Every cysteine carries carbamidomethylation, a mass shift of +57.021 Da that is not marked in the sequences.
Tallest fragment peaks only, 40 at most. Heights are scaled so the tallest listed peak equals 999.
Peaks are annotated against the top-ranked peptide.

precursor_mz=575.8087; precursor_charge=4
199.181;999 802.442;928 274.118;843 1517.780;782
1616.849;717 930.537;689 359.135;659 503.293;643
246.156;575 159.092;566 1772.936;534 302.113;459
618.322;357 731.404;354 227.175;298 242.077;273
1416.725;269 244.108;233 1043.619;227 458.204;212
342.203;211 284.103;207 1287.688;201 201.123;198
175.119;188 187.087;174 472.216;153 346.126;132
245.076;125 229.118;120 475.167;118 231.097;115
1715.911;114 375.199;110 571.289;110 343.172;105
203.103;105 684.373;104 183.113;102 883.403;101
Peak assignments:
175.119 → y(1) +R
246.156 → y(2) +A
375.199 → y(3) +E
503.293 → y(4) +K
618.322 → y(5) +D
731.404 → y(6) +I
802.442 → y(7) +A
930.537 → y(8) +K
1043.619 → y(9) +L
1287.688 → y(11) +DE
1416.725 → y(12) +E
1517.780 → y(13) +T
1616.849 → y(14) +V
1715.911 → y(15) +V
1772.936 → y(16) +G
227.175 → b(2) +IL
342.203 → b(3) +D
684.373 → b(6) +WGV
199.181 → a(2)
183.113 → int(VT-H2O)
201.123 → int(VT)
203.103 → int(TE-CO)
229.118 → int(LD)
231.097 → int(TE)
244.108 → int(WG)
245.076 → int(ED)
274.118 → int(DW-CO)
302.113 → int(DW)
346.126 → int(TED)
359.135 → int(DWG)
458.204 → int(DWGV)
472.216 → int(LDWG)
475.167 → int(TEDE)
159.092 → Imm-W
Top hit: ILDWGVVTEDELKAIDKEAR (confidence 0.99)
Mods: none
Formula: C102H166N26O34
Calculated monoisotopic mass: 2299.2060 Da
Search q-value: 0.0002
Protein's organism: Verticillium dahliae

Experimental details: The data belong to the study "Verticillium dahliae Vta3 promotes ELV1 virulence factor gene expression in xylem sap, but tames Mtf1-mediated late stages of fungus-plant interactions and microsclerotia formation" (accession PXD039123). Taxonomy: Verticillium dahliae JR2. Sample details: strain: JR2; material: mycelium; medium: potato dextrose medium; time: 5 days growth; extract: GFP-Trap pull-down eluate. Cleaved with trypsin. The peptides were measured on Q Exactive HF. Processing: isotope clusters collapsed and converted to charge 1; other peaks left as measured.